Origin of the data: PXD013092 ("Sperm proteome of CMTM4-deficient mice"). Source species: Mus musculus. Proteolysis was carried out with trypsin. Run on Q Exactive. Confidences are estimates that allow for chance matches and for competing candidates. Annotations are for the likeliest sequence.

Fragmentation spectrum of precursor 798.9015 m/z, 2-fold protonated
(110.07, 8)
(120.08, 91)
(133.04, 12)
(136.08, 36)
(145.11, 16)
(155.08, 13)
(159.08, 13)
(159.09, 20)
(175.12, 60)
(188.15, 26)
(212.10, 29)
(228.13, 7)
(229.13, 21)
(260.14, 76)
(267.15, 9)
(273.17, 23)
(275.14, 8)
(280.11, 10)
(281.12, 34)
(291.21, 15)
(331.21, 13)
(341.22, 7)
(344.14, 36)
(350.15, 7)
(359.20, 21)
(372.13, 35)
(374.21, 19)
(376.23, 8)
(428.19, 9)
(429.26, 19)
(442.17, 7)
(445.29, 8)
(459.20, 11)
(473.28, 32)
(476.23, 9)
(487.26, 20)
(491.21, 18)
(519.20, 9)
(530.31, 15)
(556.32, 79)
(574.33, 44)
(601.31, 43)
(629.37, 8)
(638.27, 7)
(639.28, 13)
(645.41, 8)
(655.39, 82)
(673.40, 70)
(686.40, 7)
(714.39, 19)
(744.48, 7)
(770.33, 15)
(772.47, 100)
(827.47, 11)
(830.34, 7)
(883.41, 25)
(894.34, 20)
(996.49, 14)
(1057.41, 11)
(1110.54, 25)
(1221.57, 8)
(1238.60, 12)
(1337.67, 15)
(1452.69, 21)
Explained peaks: 136.08 (immonium Y), 145.11 (whole tag), 159.09 (immonium W), 175.12 (y_1), 260.14 (b_1), 331.21 (a_2), 341.22 (int(NIL)), 359.20 (b_2), 459.20 (y_3-NH3), 476.23 (y_3), 487.26 (b_3), 601.31 (b_4), 639.28 (y_4), 686.40 (a_5), 714.39 (b_5), 770.33 (y_5), 827.47 (b_6), 883.41 (y_6), 996.49 (y_7), 1110.54 (y_8), 1221.57 (y_9-NH3), 1238.60 (y_9), 1337.67 (y_10)
First choice: [iTRAQ4plex]-DVQNILMYWDR (0.99)
Chemical formula: C69[13C]3H109N18[15N]O20S; Theoretical neutral mass: 1595.7888 Da; Cleavages seen: 9 of 10; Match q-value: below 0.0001; Measured neutral mass: 1595.788 Da